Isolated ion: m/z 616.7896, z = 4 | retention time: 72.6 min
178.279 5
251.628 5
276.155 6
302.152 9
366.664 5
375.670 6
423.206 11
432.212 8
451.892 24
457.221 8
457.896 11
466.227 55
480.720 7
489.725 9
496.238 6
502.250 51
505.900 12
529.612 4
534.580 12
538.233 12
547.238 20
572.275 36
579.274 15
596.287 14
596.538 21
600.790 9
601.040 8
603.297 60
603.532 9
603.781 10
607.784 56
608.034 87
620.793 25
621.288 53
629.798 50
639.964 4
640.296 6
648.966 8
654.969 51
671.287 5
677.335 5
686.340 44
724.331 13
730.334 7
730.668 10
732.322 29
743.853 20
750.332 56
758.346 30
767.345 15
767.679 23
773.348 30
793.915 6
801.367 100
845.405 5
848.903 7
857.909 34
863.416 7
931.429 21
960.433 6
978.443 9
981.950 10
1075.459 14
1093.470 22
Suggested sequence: KRDEESSVPETIDDLM(ox)TPEEK
Estimated probability: 0.99
Modified residues: oxidation on M16
Theoretical neutral mass: 2463.1323 Da
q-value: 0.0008
From protein: Intermembrane lipid transfer protein VPS13C (Vps13c, Q8BX70)
Location: 484-504
Organism: Mus musculus
Measured neutral mass: 2463.129 Da
Stretches of unproven order: K1-V8, P9-E10, P18-E19
Fragment annotation: 251.628 y4 2+ | 276.155 y2 | 302.152 y5 2+ | 366.664 y6-H2O 2+ | 375.670 y6 2+ | 423.206 y7-H2O 2+ | 432.212 y7 2+ | 457.221 b8-H2O 2+ | 457.896 b12 3+ | 466.227 b8 2+ | 480.720 y8-H2O 2+ | 489.725 y8 2+ | 496.238 b13 3+ | 502.250 y4 | 534.580 b14 3+ | 538.233 y9-H2O 2+ | 547.238 y9 2+ | 572.275 b15 3+ | 579.274 b10 2+ | 600.790 precursor-CH4SO 4+ | 601.040 precursor-CH4SO 4+ M+1 | 603.297 y5 | 603.781 y10 2+ | 620.793 b11-H2O 2+ | 621.288 b16 3+ | 629.798 b11 2+ | 654.969 b17 3+ | 671.287 internal PETIDD | 677.335 b12-H2O 2+ | 686.340 b12 2+ | 730.334 b19 3+ | 730.668 b19 3+ M+1 | 732.322 y6-H2O | 743.853 b13 2+ | 750.332 y6 | 758.346 y13-H2O 2+ | 767.345 y13 2+ | 773.348 b20 3+ | 801.367 b14 2+ | 845.405 y7-H2O | 848.903 b15-H2O 2+ | 857.909 b15 2+ | 863.416 y7 | 931.429 b16 2+ | 960.433 y8-H2O | 978.443 y8 | 981.950 b17 2+ | 1075.459 y9-H2O | 1093.470 y9

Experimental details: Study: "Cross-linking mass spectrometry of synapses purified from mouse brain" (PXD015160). The sample originates from Mus musculus. The sample: material: hippocampal synaptosomes; treatment: DSSO cross-linking. Digestion was done with trypsin. Instrument used: LTQ Orbitrap. Fragmentation used: CID.